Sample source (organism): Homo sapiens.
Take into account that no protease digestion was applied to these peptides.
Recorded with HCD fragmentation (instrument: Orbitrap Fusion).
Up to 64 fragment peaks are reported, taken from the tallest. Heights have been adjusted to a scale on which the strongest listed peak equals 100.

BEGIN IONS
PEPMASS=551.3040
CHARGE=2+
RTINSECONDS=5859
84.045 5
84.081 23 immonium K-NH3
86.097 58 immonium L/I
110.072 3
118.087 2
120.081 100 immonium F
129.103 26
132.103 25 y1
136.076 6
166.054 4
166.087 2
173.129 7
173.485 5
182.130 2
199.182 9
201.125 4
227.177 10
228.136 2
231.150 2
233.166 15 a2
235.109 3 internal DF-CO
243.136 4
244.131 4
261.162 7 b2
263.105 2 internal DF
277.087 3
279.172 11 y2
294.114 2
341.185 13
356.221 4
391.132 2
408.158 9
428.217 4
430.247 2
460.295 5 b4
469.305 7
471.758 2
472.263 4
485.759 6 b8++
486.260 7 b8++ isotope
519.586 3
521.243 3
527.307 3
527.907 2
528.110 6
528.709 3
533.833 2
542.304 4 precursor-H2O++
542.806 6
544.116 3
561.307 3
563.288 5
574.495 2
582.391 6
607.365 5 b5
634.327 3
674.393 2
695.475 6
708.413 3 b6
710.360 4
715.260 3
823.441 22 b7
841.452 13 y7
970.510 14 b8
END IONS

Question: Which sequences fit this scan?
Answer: FLKAFTDFL (99%)